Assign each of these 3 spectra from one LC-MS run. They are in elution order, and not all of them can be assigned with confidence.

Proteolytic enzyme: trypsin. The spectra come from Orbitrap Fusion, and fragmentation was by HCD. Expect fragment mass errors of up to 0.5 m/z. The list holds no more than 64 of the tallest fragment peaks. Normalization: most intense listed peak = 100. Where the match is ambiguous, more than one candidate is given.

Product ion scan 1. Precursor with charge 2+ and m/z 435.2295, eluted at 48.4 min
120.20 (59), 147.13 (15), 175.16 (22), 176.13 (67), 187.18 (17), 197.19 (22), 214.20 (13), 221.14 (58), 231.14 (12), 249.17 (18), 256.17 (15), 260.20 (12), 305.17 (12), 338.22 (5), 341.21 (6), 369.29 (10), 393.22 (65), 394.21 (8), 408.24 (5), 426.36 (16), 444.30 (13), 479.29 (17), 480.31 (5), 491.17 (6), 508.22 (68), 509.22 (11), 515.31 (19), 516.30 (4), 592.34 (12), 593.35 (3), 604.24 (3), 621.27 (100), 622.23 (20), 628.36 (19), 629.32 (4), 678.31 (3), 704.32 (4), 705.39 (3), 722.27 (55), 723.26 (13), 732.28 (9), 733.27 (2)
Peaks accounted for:
| m/z | ion |
|---|---|
| 175.16 | y1 +R |
| 393.22 | y3 +AF |
| 508.22 | y4 +D |
| 621.27 | y5 +I |
| 722.27 | y6 +T |
| 249.17 | b2 +FT |
| 305.17 | y2-NH3 |
| 491.17 | y4-NH3 |
| 604.24 | y5-NH3 |
| 704.32 | y6-H2O |
| 231.14 | b2-H2O |
| 678.31 | b6-NH3 |
| 221.14 | a2 |
| 426.36 | precursor-H2O(2+) |
| 394.21 | y3 iso1 |
| 509.22 | y4 iso1 |
| 622.23 | y5 iso1 |
| 723.26 | y6 iso1 |
What it could be:
1) FTIDAFR - 90%
Formula: C41H60N10O11
Mass error: +0.2 ppm

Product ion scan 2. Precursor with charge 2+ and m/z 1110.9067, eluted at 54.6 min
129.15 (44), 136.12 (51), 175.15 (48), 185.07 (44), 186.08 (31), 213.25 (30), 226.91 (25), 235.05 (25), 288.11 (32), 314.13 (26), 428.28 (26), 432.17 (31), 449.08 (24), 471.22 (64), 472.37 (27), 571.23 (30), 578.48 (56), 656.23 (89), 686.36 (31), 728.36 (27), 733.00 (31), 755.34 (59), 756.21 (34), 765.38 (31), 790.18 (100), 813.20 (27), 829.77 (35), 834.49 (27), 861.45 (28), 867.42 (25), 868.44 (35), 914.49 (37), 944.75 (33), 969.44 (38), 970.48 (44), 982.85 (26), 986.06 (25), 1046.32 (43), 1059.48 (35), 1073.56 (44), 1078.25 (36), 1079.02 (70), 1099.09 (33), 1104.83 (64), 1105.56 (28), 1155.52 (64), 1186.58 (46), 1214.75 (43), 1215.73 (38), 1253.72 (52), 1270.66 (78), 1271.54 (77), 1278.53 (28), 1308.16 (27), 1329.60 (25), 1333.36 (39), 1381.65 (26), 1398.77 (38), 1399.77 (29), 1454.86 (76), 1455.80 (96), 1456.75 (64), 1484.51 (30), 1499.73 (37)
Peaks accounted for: no ion series assigned
What it could be: unassigned

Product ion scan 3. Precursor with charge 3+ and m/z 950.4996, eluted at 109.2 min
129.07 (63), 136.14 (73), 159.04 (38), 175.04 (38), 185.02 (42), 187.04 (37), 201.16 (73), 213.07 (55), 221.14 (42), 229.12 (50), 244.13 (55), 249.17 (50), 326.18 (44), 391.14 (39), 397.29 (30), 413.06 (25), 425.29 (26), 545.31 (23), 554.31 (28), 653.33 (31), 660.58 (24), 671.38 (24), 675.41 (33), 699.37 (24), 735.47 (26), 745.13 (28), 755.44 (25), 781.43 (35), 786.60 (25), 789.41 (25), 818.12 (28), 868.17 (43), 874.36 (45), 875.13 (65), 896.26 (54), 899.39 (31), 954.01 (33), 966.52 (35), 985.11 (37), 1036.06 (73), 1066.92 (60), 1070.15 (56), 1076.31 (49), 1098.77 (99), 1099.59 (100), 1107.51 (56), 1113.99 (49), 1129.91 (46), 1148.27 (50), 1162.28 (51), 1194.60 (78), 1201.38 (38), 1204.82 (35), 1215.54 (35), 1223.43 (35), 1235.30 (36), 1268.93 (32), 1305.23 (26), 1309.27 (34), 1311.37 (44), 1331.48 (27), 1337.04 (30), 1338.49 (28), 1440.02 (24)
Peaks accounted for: no ion series assigned
What it could be: unidentified